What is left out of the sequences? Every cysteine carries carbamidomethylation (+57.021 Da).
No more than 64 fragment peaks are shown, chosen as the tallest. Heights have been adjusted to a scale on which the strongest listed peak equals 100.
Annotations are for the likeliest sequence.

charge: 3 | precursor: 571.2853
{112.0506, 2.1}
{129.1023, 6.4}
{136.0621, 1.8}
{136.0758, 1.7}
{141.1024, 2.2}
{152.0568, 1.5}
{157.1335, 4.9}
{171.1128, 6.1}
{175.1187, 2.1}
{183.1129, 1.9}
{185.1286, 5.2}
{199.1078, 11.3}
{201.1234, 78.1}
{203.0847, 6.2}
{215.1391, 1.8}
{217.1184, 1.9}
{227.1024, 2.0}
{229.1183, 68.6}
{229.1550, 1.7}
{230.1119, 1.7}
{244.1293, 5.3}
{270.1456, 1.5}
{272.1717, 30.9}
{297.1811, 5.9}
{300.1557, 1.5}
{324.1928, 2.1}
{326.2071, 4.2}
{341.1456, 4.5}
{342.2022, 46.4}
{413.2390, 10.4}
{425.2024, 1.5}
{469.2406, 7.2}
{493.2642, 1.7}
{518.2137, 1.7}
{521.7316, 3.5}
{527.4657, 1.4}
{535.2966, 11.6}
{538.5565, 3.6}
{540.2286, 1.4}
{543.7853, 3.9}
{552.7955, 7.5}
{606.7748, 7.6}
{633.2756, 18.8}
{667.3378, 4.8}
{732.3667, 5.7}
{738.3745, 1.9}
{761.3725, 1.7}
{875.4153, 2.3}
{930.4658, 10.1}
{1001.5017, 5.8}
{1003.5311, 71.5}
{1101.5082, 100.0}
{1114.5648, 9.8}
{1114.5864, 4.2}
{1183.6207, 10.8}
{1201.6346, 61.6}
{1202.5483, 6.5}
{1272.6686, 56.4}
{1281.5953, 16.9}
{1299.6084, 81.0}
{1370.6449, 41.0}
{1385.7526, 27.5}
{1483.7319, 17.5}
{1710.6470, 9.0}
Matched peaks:
157.1335: LA-CO internal
171.1128: PT-CO internal
175.1187: y1
185.1286: LA internal
199.1078: PT internal
201.1234: a2
227.1024: PE internal
229.1183: b2
270.1456: APT internal
272.1717: y2
324.1928: b3-H2O
341.1456: PEN internal
342.2022: b3
413.2390: b4
425.2024: PTPE internal
469.2406: PENK internal
518.2137: y4-H2O
535.2966: y5-H3PO4
552.7955: y10-H3PO4++
633.2756: y5
667.3378: PTPENK internal
761.3725: y6
875.4153: y7
1003.5311: y9-H3PO4
1101.5082: y9
1201.6346: y11-H3PO4
1202.5483: y10
1272.6686: y12-H3PO4
1281.5953: y11-H2O
1299.6084: y11
1370.6449: y12
1385.7526: y13-H3PO4
1483.7319: y13
Peptide: DLLAPTPENKPPS(ph)PR
Reliability: 99%
PTMs: phosphorylation on S13
Molecular formula: C72H119N20O26P
Calculated monoisotopic mass: 1710.8342 Da
Precursor error: -0.1 ppm
Backbone bonds with an ion: 10 of 14
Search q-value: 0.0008

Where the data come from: Sample organism: Exaiptasia diaphana. Recorded for this sample: material: whole anemones; extract: TiO2 phosphopeptide enrichment after high pH fractionation. Digestion: trypsin. Fragments with a clear isotope pattern were recalculated as singly charged ions.